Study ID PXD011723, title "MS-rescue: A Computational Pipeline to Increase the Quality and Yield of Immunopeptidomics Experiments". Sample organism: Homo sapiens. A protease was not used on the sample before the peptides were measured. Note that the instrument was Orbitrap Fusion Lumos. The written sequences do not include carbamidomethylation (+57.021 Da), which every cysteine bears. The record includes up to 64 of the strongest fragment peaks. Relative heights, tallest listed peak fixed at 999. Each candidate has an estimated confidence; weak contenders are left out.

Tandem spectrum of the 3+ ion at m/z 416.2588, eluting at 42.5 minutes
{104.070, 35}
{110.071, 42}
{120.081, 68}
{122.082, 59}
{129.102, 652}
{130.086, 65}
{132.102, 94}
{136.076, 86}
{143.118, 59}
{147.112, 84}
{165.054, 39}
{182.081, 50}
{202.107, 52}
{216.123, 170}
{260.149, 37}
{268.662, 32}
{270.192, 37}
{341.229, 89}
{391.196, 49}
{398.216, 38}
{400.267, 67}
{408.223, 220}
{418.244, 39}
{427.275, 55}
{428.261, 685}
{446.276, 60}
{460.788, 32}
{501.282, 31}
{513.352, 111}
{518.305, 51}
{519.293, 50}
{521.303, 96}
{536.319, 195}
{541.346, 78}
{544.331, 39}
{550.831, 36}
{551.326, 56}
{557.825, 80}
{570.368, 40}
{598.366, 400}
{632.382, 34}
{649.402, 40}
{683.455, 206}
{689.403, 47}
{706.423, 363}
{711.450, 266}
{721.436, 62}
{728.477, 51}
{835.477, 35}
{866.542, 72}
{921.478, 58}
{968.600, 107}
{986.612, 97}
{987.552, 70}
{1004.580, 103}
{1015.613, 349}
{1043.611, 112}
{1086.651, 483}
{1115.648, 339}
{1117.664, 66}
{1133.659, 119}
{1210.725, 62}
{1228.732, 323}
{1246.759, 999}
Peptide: RLASLGLKFNK (0.99)
Mods: none
Monoisotopic mass: 1245.7557 Da
Precursor mass error: -0.9 ppm
Share of listed intensity explained: 60%
Bond coverage: 9 of 10
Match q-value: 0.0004
From protein: Serine/threonine-protein phosphatase PGAM5, mitochondrial (PGAM5, Q96HS1)
Location: 134-144
Organism: Homo sapiens
Neutral mass: 1245.755 Da
Stretches of unproven order: R1-L2
Labelled peaks:
1246.759: parent
428.261: b4
129.102: y1-H2O
598.366: b6
706.423: y6
711.450: b7
408.223: y3
683.455: a7
536.319: y4
513.352: a5
968.600: b9-H2O
986.612: b9
341.229: b3
147.112: y1
541.346: b5
120.081: F immonium
400.267: a4
130.086: y1-NH3
446.276: internal-GLKF
518.305: y4-H2O
519.293: y4-NH3
391.196: y3-NH3
689.403: y6-NH3
649.402: y5
570.368: a6
260.149: y4-NH3++
270.192: b2
550.831: b10++
632.382: y5-NH3
268.662: y4++